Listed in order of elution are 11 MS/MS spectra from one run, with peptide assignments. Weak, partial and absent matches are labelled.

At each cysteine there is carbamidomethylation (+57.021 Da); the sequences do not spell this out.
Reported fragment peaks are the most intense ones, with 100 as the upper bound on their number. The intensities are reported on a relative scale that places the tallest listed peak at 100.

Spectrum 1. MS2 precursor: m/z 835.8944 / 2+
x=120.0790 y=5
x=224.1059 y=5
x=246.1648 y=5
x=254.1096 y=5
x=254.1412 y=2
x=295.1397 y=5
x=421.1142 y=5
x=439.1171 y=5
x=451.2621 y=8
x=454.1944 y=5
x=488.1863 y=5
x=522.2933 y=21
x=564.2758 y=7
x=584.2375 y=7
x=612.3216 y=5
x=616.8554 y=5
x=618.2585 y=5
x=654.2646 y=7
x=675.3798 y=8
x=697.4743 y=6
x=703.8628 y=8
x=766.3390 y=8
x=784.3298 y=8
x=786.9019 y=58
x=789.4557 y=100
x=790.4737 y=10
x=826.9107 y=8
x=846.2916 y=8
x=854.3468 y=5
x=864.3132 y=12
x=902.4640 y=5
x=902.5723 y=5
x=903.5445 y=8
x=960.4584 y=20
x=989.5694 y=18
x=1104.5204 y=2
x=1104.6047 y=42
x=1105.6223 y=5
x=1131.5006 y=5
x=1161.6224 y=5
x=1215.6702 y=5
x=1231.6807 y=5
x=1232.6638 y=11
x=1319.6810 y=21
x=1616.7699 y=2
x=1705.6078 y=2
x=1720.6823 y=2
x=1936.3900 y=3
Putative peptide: S[+79.9663]PSSQDSLPGIALYR
Confidence in the match: firm
Other contenders: n/a
Theoretical neutral mass: 1669.7713 Da
Cleavages seen: 8 of 14
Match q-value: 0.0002
Observed mass: 1669.774 Da
Fragment assignments:
254.11	b3-H3PO4
421.11	b4-H2O
439.12	b4
451.26	y3
522.29	y4
675.38	y6-NH3
703.86	y13++
784.33	b8-H3PO4
786.90	prec-H3PO4++
789.46	y7
864.31	b8-H2O
989.57	y9
1104.60	y10
1232.66	y11
1319.68	y12

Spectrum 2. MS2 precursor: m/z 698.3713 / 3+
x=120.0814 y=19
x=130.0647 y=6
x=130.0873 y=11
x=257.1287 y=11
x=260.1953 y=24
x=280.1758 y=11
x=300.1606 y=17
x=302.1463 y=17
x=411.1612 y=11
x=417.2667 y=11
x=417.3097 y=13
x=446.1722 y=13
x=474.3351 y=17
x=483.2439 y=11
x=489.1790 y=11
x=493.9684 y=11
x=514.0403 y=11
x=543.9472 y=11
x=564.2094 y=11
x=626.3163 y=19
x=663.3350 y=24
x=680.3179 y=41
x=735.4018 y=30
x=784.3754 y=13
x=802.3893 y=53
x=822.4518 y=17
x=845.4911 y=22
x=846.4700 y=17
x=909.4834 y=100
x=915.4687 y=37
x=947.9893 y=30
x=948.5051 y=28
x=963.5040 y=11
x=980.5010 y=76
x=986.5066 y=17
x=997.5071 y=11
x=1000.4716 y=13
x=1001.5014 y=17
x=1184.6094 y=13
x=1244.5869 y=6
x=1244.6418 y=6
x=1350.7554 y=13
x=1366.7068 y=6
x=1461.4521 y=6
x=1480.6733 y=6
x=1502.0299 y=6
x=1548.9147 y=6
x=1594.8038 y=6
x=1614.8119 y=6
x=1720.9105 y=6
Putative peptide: VVPGFLGGSADLASSNM[+15.9949]TLLK
Confidence in the match: good
Other contenders: n/a
Theoretical neutral mass: 2092.0874 Da
Cleavages seen: 9 of 20
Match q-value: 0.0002
Observed mass: 2092.092 Da
Fragment assignments:
120.08	Imm-F
130.09	y1-NH3
260.20	y2
474.34	y4
735.40	y6
822.45	y7
909.48	y8
947.99	y19++
980.50	y9
997.51	y20++
1184.61	b13
1366.71	y13

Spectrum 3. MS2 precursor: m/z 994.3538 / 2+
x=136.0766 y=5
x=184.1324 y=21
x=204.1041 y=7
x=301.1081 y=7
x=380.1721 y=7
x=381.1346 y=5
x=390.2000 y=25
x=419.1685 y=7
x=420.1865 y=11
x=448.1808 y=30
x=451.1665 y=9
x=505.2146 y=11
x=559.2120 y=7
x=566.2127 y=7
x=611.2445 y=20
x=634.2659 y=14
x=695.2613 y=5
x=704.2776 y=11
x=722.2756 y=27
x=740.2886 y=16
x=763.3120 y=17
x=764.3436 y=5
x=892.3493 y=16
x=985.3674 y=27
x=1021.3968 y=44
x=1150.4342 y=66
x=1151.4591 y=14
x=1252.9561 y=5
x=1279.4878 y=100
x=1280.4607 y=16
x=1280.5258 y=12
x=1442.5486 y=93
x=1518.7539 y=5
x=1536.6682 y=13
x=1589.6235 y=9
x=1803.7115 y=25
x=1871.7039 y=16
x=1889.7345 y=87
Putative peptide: S[+79.9663]SGSFYEEEEEEDDGAK
Confidence in the match: tentative
Other contenders: SS[+79.9663]GSFYEEEEEEDDGAK (speculative); SSGS[+79.9663]FYEEEEEEDDGAK (speculative)
The peaks do not settle the modification site.
Observed mass: 1986.693 Da
Fragment assignments for the first candidate:
136.08	Imm-Y
390.20	y4
448.18	b5-H3PO4
611.24	b6-H3PO4
634.27	y6
740.29	b7-H3PO4
763.31	y7
892.35	y8
1021.40	y9
1150.43	y10
1279.49	y11
1442.55	y12
1589.62	y13

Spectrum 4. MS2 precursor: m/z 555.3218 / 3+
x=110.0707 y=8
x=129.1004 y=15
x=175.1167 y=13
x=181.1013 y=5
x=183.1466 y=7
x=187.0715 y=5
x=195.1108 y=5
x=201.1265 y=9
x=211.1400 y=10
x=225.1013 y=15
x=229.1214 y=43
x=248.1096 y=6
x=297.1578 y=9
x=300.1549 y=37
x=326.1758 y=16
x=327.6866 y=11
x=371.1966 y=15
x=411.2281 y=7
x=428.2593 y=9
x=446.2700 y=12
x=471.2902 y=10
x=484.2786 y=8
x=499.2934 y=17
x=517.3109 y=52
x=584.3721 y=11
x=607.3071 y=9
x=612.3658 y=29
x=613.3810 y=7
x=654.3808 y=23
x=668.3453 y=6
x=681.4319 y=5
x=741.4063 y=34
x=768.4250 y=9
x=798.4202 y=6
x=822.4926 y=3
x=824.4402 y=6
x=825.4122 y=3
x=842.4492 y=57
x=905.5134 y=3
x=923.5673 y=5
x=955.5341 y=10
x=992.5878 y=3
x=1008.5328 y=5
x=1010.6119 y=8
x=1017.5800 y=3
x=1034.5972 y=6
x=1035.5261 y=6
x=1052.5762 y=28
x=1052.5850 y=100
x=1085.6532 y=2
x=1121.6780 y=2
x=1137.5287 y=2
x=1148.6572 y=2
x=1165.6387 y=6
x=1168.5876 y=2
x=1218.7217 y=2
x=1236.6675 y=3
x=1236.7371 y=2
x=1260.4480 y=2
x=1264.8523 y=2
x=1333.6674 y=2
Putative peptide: KADLAIPITSHASLAR
Confidence in the match: firm
Other contenders: n/a
Theoretical neutral mass: 1662.9417 Da
Cleavages seen: 10 of 15
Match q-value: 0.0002
Observed mass: 1662.944 Da
Fragment assignments:
110.07	Imm-H
175.12	y1
187.07	int. AD
297.16	b3-H2O
300.15	int. ADL
327.69	y6++
371.20	y7++
411.23	b4-NH3
428.26	y4-H2O
446.27	y4
471.29	a5
499.29	b5
517.31	y5
612.37	b6
654.38	y6
741.41	y7
768.43	y15++
822.49	b8
824.44	y8-H2O
825.41	y8-NH3
842.45	y8
923.57	b9
955.53	y9
992.59	b10-H2O
1052.59	y10
1148.66	y11-NH3

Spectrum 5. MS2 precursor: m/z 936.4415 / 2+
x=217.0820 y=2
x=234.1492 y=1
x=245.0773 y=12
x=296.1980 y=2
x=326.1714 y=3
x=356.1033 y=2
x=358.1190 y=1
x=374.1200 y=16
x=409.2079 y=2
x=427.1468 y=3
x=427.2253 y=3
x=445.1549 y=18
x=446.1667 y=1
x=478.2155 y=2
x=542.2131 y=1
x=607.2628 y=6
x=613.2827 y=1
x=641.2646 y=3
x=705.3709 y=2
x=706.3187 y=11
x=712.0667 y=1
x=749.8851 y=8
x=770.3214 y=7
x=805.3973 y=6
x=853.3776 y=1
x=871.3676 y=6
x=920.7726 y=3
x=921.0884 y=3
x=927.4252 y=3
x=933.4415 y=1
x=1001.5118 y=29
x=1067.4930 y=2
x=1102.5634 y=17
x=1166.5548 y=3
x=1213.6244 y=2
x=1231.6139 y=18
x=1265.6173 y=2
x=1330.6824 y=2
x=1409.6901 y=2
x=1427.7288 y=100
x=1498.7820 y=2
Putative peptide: DEEAPVETPVVVEDESK
Confidence in the match: firm
Other contenders: n/a
Theoretical neutral mass: 1870.8684 Da
Cleavages seen: 12 of 16
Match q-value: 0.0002
From protein: Cytosolic calcium-binding protein 1 (CCaP1, Q9SXE9)
Observed mass: 1870.868 Da
Fragment assignments:
217.08	a2
234.15	y2
245.08	b2
296.20	int. PVV
326.17	int. PVE
356.10	b3-H2O
374.12	b3
427.15	b4-H2O
445.15	b4
478.22	y4
542.21	b5
607.26	y5
705.37	y13-H2O++
706.32	y6
749.89	y14++
770.32	b7
805.40	y7
871.37	b8
927.43	prec-H2O++
1001.51	y9
1067.49	b10
1102.56	y10
1166.55	b11
1231.61	y11
1265.62	b12
1330.68	y12
1409.69	y13-H2O
1427.73	y13
1498.78	y14

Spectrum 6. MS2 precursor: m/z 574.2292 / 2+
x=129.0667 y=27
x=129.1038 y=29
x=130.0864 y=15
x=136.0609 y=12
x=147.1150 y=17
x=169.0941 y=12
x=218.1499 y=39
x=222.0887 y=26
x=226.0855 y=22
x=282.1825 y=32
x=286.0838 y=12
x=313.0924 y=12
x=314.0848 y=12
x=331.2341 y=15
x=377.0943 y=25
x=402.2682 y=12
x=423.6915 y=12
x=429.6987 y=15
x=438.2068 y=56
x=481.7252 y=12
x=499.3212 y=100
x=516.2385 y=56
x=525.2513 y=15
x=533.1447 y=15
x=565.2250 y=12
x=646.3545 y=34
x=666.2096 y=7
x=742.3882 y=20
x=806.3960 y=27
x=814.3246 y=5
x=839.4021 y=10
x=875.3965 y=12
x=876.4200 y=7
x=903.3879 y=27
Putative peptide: SSS[+79.9663]CM[+15.9949]PALAK
Confidence in the match: fair
Other contenders: SS[+79.9663]SCM[+15.9949]PALAK (speculative)
The peaks do not settle the modification site.
Observed mass: 1146.444 Da
Fragment assignments for the first candidate:
129.10	y1-H2O
130.09	y1-NH3
147.12	y1
218.15	y2
282.18	int. PAL
331.23	y3
402.27	y4
438.21	y8-H3PO4++
481.73	y9-H3PO4++
499.32	y5
525.25	prec-H3PO4++
565.23	prec-H2O++
646.35	y6
742.39	y7-CH4SO
806.40	y7
875.40	y8-H3PO4
903.39	b9-H3PO4

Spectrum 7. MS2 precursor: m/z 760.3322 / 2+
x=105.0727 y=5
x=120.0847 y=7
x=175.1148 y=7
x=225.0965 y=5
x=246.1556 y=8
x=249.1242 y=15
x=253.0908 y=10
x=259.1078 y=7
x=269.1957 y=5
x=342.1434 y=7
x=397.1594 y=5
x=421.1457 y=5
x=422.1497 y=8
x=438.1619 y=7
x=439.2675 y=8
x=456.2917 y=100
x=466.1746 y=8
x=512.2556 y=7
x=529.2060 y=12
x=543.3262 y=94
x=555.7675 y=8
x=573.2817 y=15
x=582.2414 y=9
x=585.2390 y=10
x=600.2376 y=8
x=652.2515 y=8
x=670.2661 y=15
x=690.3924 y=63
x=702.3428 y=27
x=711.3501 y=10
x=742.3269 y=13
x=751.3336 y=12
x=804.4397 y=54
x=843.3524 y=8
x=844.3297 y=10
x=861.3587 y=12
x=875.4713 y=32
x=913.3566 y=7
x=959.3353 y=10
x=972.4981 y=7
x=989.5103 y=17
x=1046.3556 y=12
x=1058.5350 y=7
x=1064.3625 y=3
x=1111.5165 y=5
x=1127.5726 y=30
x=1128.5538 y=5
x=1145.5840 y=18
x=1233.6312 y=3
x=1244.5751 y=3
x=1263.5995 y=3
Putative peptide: EFSS[+79.9663]NANFSPLAR
Confidence in the match: good
Other contenders: EFS[+79.9663]SNANFSPLAR (speculative)
The peaks do not settle the modification site.
Theoretical neutral mass: 1518.6504 Da
Cleavages seen: 7 of 12
Observed mass: 1518.650 Da
Fragment assignments for the first candidate:
246.16	y2
249.12	a2
259.11	b2-H2O
439.27	y4-NH3
456.29	y4
543.33	y5
573.28	y11-H3PO4++
690.39	y6
711.35	prec-H3PO4++
751.33	prec-H2O++
804.44	y7
875.47	y8
959.34	b8-H2O
972.50	y9-NH3
989.51	y9
1046.36	b9-H2O
1058.54	y10-H3PO4
1064.36	b9
1145.58	y11-H3PO4

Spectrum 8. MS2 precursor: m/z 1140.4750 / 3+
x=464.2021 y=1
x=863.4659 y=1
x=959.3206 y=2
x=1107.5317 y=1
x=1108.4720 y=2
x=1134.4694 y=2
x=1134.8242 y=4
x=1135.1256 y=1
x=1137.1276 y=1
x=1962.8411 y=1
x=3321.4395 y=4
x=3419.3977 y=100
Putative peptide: YGGDAGDRS[+79.9663]PTHYPQAEEGEDEDEVNNLFK
Confidence in the match: tentative
Other contenders: Y[+79.9663]GGDAGDRSPTHYPQAEEGEDEDEVNNLFK (speculative)
The peaks do not settle the modification site.
Observed mass: 3418.403 Da
Fragment assignments for the first candidate:
863.47	y7
959.32	b9
1107.53	y9
1134.47	prec-H2O+++
1962.84	y17
3419.40	prec

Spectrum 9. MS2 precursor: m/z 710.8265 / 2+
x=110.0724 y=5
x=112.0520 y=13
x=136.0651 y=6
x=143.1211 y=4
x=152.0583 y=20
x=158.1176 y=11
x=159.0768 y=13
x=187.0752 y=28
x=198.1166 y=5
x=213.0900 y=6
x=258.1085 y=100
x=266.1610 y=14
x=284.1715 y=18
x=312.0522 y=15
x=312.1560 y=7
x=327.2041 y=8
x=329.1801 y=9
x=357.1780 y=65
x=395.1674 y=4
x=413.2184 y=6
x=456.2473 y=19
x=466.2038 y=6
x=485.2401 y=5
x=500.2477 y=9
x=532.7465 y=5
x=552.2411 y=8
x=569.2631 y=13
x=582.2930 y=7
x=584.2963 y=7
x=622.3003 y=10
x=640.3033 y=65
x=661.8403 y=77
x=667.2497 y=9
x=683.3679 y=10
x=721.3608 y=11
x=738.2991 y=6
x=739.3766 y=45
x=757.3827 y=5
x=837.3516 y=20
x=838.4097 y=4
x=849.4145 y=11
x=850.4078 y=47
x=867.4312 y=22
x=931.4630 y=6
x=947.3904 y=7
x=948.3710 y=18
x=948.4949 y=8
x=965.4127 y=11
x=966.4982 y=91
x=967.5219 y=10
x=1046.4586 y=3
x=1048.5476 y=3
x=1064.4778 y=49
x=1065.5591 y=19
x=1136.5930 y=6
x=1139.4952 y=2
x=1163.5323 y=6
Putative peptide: DAAVVQVAS[+79.9663]SEHK
Confidence in the match: good
Other contenders: DAAVVQVASS[+79.9663]EHK (speculative)
The peaks do not settle the modification site.
Theoretical neutral mass: 1419.6395 Da
Cleavages seen: 9 of 12
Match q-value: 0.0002
Observed mass: 1419.638 Da
Fragment assignments for the first candidate:
110.07	Imm-H
159.08	a2
258.11	b3
266.16	y2-H2O
284.17	y2
327.20	int. VVQ
329.18	a4
357.18	b4
413.22	y3
456.25	b5
500.25	y4
532.75	y9++
569.26	y5-H3PO4
584.30	b6
640.30	y6-H3PO4
661.84	prec-H3PO4++
667.25	y5
683.37	b7
739.38	y7-H3PO4
837.35	y7
867.43	y8-H3PO4
947.39	y8-H2O
948.37	y8-NH3
965.41	y8
966.50	y9-H3PO4
1046.46	y9-H2O
1064.48	y9
1065.56	y10-H3PO4
1136.59	y11-H3PO4
1163.53	y10

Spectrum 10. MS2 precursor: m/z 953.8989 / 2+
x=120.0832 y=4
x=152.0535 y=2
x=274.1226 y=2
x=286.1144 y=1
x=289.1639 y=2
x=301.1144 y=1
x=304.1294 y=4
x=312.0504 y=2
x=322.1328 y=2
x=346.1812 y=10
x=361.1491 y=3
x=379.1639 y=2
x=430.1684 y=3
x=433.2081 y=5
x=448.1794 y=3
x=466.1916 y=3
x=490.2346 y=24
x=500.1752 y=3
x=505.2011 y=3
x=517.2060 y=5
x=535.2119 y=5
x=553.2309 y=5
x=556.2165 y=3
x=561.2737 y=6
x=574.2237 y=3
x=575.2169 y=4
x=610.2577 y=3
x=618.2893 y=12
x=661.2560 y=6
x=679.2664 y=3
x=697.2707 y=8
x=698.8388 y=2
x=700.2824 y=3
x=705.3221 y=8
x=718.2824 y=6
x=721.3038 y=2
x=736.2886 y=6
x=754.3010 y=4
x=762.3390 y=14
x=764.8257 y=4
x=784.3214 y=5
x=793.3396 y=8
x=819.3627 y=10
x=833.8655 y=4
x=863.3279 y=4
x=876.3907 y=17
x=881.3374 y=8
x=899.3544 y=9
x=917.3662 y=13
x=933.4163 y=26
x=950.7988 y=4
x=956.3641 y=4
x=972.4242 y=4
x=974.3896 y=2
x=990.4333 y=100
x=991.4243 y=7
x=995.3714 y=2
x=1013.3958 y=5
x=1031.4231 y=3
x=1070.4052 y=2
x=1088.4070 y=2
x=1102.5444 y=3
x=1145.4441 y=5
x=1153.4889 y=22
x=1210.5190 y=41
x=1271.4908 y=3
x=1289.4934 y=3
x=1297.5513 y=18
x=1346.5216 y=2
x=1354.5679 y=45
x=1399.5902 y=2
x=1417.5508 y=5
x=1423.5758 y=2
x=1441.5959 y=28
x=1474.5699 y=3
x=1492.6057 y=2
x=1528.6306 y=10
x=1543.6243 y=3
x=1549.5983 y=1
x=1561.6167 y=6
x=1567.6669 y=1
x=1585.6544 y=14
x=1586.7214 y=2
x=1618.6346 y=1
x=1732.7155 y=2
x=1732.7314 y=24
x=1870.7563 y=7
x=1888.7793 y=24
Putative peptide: SSFGSSGSGYGGGGGSGAGSGNR
Confidence in the match: firm
Other contenders: n/a
Theoretical neutral mass: 1905.7838 Da
Cleavages seen: 20 of 22
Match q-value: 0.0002
Observed mass: 1905.783 Da
Fragment assignments:
120.08	Imm-F
289.16	y2
304.13	b3-H2O
346.18	y3
361.15	b4-H2O
379.16	b4
433.21	y4
448.18	b5-H2O
466.19	b5
490.23	y5
535.21	b6-H2O
553.23	b6
561.27	y6
610.26	b7
618.29	y7
679.27	b8-H2O
697.27	b8
705.32	y8
721.30	y18++
736.29	b9-H2O
754.30	b9
762.34	y9
764.83	y19++
784.32	y20-H2O++
793.34	y20++
819.36	y10
876.39	y11
899.35	b10-H2O
917.37	b10
933.42	y12
956.36	b11-H2O
972.42	y13-H2O
974.39	b11
990.43	y13
1013.40	b12-H2O
1031.42	b12
1070.41	b13-H2O
1088.41	b13
1145.44	b14
1153.49	y14
1210.52	y15
1271.49	b16-H2O
1289.49	b16
1297.55	y16
1346.52	b17
1354.57	y17
1417.55	b18
1423.58	y18-H2O
1441.60	y18
1474.57	b19
1528.63	y19
1543.62	b20-H2O
1561.62	b20
1567.67	y20-H2O
1585.65	y20
1618.63	b21
1732.73	y21

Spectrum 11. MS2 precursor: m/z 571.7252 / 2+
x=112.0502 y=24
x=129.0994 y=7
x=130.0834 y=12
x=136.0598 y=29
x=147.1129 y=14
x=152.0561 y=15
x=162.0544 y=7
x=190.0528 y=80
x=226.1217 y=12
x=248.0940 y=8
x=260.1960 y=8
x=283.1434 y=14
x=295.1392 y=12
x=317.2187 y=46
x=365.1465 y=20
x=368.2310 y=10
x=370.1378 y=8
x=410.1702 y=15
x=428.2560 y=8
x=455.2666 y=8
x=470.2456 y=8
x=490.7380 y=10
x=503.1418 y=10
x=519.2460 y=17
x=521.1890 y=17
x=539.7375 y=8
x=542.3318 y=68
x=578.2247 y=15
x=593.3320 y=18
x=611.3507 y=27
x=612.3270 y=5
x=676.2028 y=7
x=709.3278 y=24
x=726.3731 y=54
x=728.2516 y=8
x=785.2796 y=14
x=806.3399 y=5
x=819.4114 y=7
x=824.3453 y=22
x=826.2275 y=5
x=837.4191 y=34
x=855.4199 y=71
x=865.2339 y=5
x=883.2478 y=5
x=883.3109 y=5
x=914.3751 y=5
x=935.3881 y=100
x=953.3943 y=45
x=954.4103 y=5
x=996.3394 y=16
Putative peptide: [+42.0106]-M[+15.9949]EDS[+79.9663]PQGLK
Confidence in the match: firm
Other contenders: n/a
Theoretical neutral mass: 1141.4363 Da
Cleavages seen: 7 of 8
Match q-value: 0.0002
From protein: Sister-chromatid cohesion protein 3 (SCC3, O82265)
Observed mass: 1141.436 Da
Fragment assignments:
147.11	y1
190.05	b1
260.20	y2
317.22	y3
428.26	y4-NH3
503.14	b4-H3PO4
542.33	y5
611.35	y6-H3PO4
709.33	y6
726.37	y7-H3PO4
728.25	b6-H3PO4
785.28	b7-H3PO4
806.34	y7-H2O
824.35	y7
826.23	b6
855.42	y8-H3PO4
865.23	b7-H2O
883.25	b7
935.39	y8-H2O
953.39	y8
996.34	b8

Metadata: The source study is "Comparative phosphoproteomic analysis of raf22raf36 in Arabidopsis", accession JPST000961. Organism(s): Arabidopsis thaliana. Cleaved with trypsin. Recorded on TripleTOF 5600.